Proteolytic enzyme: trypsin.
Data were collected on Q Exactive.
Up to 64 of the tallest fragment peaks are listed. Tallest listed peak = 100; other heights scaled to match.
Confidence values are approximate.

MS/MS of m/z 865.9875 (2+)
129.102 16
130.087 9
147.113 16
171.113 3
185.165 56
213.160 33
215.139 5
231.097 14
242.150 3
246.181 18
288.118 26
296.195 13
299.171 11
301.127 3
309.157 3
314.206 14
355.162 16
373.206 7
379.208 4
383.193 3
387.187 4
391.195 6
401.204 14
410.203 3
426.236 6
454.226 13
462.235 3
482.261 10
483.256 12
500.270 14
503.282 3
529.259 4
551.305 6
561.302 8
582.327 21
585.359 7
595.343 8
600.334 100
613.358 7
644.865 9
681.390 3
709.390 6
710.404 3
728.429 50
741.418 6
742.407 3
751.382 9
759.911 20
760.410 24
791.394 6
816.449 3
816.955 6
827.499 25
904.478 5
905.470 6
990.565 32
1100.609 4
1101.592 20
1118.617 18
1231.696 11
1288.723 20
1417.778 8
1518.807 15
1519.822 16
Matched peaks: 129.102 y1-H2O, 130.087 y1-NH3, 147.113 y1, 171.113 int. GL, 185.165 a2, 213.160 b2, 215.139 int. IT, 231.097 int. TE, 242.150 int. LQ, 246.181 y2, 288.118 int. TEG, 296.195 b3-H2O, 299.171 int. GLQ, 314.206 b3, 355.162 int. PGAE, 391.195 int. QYV, 401.204 int. ITEG, 454.226 int. PGAEV, 462.235 int. GLQY, 482.261 b5-H2O, 500.270 b5, 503.282 y5, 551.305 y10-NH3^2, 582.327 y6-H2O, 585.359 a6, 595.343 b6-H2O, 600.334 y6, 613.358 b6, 644.865 y12^2, 709.390 y13^2, 728.429 y7, 741.418 b7, 759.911 y14^2, 760.410 y14^2 M+1, 816.449 y15^2, 816.955 y15^2 M+1, 827.499 y8, 904.478 b8, 990.565 y9, 1100.609 y10-H2O, 1101.592 y10-NH3, 1118.617 y10, 1231.696 y11, 1288.723 y12, 1417.778 y13, 1518.807 y14, 1519.822 y14 M+1
Leading candidate: VITEGLQYVKPGAEVK
Match probability: 0.99
Chemical formula: C79H131N19O24; Theoretical neutral mass: 1729.9614 Da; Precursor error: -0.6 ppm; Cleavages seen: 13 of 15; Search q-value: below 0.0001; Observed mass: 1729.960 Da; Order taken from the database: G12-E14